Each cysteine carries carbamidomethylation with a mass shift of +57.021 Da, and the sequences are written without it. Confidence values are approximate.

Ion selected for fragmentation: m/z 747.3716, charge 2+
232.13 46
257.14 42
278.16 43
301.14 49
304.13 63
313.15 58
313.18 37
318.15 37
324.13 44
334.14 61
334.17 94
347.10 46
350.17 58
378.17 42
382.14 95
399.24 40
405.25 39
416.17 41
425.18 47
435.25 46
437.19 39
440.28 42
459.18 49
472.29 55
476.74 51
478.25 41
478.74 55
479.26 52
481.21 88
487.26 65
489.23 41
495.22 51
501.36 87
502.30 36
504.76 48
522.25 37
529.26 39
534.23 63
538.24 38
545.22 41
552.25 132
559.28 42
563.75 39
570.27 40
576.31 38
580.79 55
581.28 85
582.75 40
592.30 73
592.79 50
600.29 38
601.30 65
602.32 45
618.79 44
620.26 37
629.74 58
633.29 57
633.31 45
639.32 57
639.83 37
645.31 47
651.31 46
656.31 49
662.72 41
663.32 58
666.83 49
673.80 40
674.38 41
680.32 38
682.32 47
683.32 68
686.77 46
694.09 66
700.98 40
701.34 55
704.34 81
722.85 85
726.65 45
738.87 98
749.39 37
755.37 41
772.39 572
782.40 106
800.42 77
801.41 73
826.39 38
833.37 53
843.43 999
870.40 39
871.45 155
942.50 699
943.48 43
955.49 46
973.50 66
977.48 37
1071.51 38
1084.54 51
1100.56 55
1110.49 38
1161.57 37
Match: GLYW(+31.99)VAPLNTDGR
Est. probability: 0.40
Other possibilities: -
Precursor neutral mass: 1492.729 Da
Annotated peaks: 772.39: y7 | 843.43: y8 +A | 942.50: y9 +V | 580.79: y10++ +W(+31.99) | 334.17: b3 +GLY | 552.25: b4 +W(+31.99) | 651.31: b5 +V | 545.22: y5-NH3 | 755.37: y7-NH3 | 826.39: y8-NH3 | 534.23: b4-H2O | 704.34: b6-H2O | 738.87: precursor-NH3++ | 481.21: internal-YW(+31.99)V | 495.22: internal-LYW(+31.99)

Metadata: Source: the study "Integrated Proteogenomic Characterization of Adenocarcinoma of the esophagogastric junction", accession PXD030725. In terms of species, the sample is from Homo sapiens. Experimental condition: material: esophagogastric junction tissue. Cleavage enzyme: trypsin. The data come from autoflex.